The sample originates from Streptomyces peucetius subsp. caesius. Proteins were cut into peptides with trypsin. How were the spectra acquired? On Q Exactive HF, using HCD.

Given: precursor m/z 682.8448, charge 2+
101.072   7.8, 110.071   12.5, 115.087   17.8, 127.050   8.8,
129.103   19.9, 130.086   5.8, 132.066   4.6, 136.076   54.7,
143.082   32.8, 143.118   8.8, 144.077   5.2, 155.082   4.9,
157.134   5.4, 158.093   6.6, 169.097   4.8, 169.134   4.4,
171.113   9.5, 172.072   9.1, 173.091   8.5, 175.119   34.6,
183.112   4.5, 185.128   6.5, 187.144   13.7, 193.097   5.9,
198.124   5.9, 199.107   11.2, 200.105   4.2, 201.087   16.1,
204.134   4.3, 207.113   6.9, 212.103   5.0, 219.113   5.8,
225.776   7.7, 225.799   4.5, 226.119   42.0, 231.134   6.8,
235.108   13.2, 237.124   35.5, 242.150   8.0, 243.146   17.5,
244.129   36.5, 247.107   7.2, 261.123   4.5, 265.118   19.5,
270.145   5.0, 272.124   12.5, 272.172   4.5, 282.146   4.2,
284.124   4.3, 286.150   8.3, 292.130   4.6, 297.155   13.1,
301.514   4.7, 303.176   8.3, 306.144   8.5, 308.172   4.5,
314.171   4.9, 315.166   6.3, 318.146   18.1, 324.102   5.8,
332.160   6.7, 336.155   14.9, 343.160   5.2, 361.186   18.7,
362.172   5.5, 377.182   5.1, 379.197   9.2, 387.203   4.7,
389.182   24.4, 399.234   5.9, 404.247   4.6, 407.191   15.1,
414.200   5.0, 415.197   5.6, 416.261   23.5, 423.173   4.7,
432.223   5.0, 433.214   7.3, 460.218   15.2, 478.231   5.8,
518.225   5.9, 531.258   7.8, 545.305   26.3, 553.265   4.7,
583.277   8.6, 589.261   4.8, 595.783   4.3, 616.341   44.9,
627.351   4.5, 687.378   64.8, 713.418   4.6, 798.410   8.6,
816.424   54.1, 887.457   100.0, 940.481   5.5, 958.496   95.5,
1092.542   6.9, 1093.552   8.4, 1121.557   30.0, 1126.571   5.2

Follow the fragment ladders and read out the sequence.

Precursor neutral mass is 1363.675 Da (m/z 682.8448, charge state 2+).

Reading the y ions from the C-terminus, with water plus a proton (19.018) as the start:
y1 175.119: +156.101 = R
y2 303.176: +128.057 = Q
y3 416.261: +113.085 = L/I
y4 545.305: +129.044 = E
y5 616.341: +71.036 = A
y6 687.378: +71.037 = A
y7 816.424: +129.046 = E
y8 887.457: +71.033 = A
y9 958.496: +71.039 = A
y10 1121.557: +163.061 = Y
From the end of the y ladder to the whole peptide (MH+): 243.13 = tentatively D + K, or R + S, order unknown

Reading from the N-terminal end, the b series starts at a proton (1.007):
b2 143.082: +142.075 = perhaps A + A
b3 244.129: +101.047 = T
b4 407.191: +163.062 = Y
b5 478.231: +71.040 = A

That gives <gap 142.075>TYAAEAAELQR; these steps do not settle the rest. L stands for leucine or isoleucine, which have the same mass.

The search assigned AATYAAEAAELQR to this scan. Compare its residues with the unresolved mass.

Gap 142.075 -> AA (142.074)
Calculated mass 1363.673 Da; observed 1363.675 Da.

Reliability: very high
Assignments: 101.072 = Imm-Q, 115.087 = a2, 136.076 = Imm-Y, 143.082 = b2, 155.082 = internal AT-H2O, 158.093 = y1-NH3, 173.091 = internal AT, 175.119 = y1, 201.087 = internal AE, 207.113 = internal YA-CO, 226.119 = b3-H2O, 235.108 = internal YA, 237.124 = internal TY-CO, 242.150 = internal LQ, 244.129 = b3, 247.107 = internal TY-H2O, 265.118 = internal TY, 272.124 = internal AAE, 286.150 = y2-NH3, 303.176 = y2, 306.144 = internal YAA, 314.171 = internal AEL, 318.146 = internal ATY-H2O, 336.155 = internal ATY, 343.160 = internal AAEA, 379.197 = a4, 389.182 = b4-H2O, 399.234 = y3-NH3, 407.191 = b4, 416.261 = y3, 460.218 = b5-H2O, 478.231 = b5, 531.258 = b6-H2O, 545.305 = y4, 616.341 = y5, 687.378 = y6, 798.410 = y7-H2O, 816.424 = y7, 887.457 = y8, 940.481 = y9-H2O, 958.496 = y9, 1121.557 = y10